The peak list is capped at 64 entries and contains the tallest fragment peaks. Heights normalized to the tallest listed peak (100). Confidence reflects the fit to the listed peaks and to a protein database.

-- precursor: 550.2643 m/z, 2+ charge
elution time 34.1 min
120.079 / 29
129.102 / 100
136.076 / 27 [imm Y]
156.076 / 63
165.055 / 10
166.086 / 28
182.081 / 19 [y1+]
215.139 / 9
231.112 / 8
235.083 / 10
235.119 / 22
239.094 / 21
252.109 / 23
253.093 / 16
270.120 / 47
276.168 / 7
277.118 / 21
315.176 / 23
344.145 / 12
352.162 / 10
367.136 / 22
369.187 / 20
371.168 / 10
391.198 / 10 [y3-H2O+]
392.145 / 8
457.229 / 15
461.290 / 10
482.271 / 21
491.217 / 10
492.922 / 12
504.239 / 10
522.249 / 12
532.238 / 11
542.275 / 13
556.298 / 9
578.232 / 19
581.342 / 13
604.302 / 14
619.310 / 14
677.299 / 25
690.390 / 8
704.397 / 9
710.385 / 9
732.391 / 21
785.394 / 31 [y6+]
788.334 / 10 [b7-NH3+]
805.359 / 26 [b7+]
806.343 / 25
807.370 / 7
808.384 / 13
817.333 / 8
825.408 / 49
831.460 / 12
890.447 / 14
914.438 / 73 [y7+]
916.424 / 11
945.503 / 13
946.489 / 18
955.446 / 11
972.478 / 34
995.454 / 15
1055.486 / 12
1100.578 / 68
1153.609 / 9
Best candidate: NAEGRYNLY
Confidence: 0.90
Not ruled out: none close
PTMs: none; Formula: C48H70N14O16; Calculated monoisotopic mass: 1098.5094 Da; Share of listed intensity explained: 15%; Bonds covered: 4 of 8; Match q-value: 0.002; From protein: Activating signal cointegrator 1 complex subunit 1 (ASCC1, Q8N9N2); Organism: Homo sapiens; Measured neutral mass: 1098.514 Da; Residues whose order the peaks leave open: N1-A2, G4-N7

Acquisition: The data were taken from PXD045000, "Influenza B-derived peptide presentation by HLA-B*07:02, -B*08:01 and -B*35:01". Species of origin: Homo sapiens. Sample details: strain: C1R.B*35:01; material: B-lymphoblastoid cells; genotype: transfected with HLA-B*35:01; treatment: uninfected; extract: HLA class I peptides immunopurified with W6/32 antibody; fraction: pool 4. No protease digestion was performed before the peptides were measured. Analysis was carried out on Q Exactive.